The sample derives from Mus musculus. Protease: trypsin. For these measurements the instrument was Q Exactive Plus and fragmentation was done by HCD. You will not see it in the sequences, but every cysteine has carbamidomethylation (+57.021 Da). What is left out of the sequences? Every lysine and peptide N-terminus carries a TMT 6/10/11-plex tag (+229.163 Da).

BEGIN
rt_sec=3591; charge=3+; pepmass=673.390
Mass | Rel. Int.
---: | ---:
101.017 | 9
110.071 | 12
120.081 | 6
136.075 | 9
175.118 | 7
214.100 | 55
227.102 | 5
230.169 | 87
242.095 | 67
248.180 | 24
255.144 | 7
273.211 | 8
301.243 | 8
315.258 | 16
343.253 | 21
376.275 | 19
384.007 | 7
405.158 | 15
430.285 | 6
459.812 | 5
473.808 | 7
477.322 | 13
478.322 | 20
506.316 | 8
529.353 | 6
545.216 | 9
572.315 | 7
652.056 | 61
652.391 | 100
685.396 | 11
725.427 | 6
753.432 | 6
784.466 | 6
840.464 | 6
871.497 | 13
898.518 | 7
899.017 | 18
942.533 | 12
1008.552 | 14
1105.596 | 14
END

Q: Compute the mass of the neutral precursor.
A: 2017.148 Da, the result of (m/z minus 1.00728) times 3.

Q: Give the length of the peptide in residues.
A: Residue count: 11.

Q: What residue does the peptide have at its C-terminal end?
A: Lysine (K)

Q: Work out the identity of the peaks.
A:
- y1, 376.275
- y2, 477.322
- y4, 753.432
- y5, 840.464
- y7, 1008.552
- b1, 343.253
- b2, 506.316
- a1, 315.258
- a2, 478.322
- precursor-CH4SO³⁺, 652.056
- imm(F), 120.081
- imm(Y), 136.075
- intact tag, 230.169
- precursor-CH4SO³⁺ iso1, 652.391

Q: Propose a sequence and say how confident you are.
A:
- LYM[+15.9949]KPASFETK, 0.99

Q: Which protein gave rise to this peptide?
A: Elongator complex protein 2 (Elp2, Q91WG4), residues 238 to 248 (other genes whose proteins hold it: 1).

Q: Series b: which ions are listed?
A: b1 and b2.

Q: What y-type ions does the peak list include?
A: y1, y2, y4, y5 and y7.